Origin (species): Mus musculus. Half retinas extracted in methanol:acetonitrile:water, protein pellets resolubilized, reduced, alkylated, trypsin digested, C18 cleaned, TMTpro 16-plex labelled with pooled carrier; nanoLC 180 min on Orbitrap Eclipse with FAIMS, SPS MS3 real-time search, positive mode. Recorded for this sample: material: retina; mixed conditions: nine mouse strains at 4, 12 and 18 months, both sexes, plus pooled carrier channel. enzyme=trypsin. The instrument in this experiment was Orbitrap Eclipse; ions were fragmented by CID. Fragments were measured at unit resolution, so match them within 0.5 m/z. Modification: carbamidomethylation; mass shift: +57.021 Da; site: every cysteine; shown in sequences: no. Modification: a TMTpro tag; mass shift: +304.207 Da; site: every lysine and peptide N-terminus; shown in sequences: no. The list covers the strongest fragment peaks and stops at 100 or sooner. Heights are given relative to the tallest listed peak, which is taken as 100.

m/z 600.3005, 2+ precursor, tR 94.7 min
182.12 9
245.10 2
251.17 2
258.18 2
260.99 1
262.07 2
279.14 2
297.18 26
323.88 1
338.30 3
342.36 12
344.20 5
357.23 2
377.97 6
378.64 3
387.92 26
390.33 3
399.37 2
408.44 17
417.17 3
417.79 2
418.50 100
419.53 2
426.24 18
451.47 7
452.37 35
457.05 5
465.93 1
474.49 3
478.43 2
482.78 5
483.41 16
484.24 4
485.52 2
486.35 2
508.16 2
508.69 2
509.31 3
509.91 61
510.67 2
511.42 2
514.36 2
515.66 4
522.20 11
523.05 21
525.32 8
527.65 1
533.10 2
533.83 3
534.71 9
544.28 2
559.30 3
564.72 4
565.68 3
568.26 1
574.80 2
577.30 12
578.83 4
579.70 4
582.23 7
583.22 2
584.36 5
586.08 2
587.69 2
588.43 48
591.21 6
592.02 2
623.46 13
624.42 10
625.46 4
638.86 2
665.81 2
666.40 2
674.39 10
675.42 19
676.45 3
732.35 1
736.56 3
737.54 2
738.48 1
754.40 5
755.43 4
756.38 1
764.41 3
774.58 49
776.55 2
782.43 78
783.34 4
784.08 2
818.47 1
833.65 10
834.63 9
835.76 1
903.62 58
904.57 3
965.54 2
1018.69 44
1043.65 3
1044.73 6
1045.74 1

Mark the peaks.
418.50 (b(1)); 782.43 (y(6)); 903.62 (b(5)); 774.58 (b(4)); 1018.69 (b(6)); 297.18 (y(2)); 675.42 (b(3)); 426.24 (y(3)); 182.12 (y(1)); 525.32 (y(4)); 783.34 (y(6) M+1); 764.41 (y(6)-H2O); 390.33 (a(1)); 904.57 (b(5) M+1); 676.45 (b(3) M+1); 419.53 (b(1) M+1)

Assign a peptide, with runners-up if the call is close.
LPCVEDY
Probability: 0.99
Other contenders: none found